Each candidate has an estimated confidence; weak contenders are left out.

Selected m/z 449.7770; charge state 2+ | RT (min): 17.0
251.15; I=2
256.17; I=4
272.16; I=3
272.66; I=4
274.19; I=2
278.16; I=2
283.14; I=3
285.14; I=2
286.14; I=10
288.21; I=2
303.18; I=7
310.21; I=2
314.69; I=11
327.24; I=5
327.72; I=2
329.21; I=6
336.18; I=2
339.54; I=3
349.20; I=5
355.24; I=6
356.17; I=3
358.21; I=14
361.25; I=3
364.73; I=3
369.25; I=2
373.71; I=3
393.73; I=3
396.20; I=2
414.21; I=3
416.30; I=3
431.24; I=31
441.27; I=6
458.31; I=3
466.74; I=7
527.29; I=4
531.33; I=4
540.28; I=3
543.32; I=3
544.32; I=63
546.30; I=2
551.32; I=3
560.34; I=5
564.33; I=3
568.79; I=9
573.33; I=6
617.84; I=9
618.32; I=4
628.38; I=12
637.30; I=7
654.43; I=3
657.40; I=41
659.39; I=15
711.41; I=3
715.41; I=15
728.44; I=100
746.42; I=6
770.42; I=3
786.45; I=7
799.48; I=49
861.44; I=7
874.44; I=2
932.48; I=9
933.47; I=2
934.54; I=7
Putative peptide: VAALLQQR - 0.99
PTMs: none | Chemical formula: C39H71N13O11 | Calculated mass: 897.5396 Da | Bond coverage: 6 of 7 | Organism: Myxococcus xanthus | Residues whose order the peaks leave open: Q7-R8
Fragment annotation: 256.17 [int. AAL], 272.66 [y4^2], 303.18 [y2], 327.24 [a4], 329.21 [y5^2], 355.24 [b4], 364.73 [y6^2], 369.25 [int. AALL], 414.21 [y3-NH3], 431.24 [y3], 441.27 [precursor-NH3^2], 527.29 [y4-NH3], 544.32 [y4], 657.40 [y5], 711.41 [y6-NH3], 728.44 [y6], 799.48 [y7]

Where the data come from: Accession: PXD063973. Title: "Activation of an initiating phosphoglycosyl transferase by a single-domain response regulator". Sample origin: Myxococcus xanthus DK 1622. Sample conditions: strain: DK1622 background; material: cells. Digestion enzyme: trypsin. The spectra come from Orbitrap Exploris 480, and fragmentation was by HCD.